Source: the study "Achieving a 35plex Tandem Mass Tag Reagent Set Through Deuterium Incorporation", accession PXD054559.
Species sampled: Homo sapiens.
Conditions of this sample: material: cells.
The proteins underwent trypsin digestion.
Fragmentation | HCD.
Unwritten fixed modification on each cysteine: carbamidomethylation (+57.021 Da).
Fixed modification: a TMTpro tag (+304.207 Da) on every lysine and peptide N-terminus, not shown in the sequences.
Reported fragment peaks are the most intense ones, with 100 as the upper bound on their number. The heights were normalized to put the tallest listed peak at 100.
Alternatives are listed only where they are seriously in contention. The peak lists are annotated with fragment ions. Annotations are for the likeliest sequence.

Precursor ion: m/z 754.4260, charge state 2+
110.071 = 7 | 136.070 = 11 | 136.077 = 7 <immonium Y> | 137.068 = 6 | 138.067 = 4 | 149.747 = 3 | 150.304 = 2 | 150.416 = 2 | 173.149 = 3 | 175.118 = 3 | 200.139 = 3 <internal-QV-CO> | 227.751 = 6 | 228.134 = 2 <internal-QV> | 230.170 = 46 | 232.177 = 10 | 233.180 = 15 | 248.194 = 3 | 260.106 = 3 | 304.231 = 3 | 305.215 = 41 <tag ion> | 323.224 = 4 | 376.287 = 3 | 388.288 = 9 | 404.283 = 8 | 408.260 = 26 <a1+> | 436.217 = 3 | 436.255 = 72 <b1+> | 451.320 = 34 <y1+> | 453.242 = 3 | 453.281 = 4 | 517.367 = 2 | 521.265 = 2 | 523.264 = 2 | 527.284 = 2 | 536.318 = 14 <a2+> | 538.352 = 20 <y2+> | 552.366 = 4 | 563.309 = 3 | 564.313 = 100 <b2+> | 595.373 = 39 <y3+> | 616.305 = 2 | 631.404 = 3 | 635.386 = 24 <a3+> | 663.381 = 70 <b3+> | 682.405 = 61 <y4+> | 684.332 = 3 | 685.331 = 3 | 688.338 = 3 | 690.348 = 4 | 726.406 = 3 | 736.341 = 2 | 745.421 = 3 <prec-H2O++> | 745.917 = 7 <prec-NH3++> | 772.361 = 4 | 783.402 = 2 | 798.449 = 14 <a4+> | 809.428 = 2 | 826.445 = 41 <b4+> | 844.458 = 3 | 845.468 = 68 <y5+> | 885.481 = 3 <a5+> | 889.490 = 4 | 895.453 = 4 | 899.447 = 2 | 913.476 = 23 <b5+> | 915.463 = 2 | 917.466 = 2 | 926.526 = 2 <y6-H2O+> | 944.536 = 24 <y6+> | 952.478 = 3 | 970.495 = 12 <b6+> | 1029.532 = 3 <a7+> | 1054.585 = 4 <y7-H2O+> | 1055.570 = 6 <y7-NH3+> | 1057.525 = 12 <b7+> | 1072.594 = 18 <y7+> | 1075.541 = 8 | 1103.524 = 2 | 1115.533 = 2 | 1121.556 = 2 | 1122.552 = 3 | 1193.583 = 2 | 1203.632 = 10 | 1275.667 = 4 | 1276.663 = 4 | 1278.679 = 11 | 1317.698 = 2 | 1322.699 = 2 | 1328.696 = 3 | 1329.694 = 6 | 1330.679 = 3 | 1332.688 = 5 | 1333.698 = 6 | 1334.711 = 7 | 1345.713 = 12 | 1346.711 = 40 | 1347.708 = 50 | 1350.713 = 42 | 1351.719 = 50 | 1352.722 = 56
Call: MQVYSGSK
Reliability: firm
Runners-up: none
Monoisotopic mass: 1506.8361 Da
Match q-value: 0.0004
Protein match: Elongin-A (ELOA, Q14241)
Taxon: Homo sapiens
Stretches of unproven order: none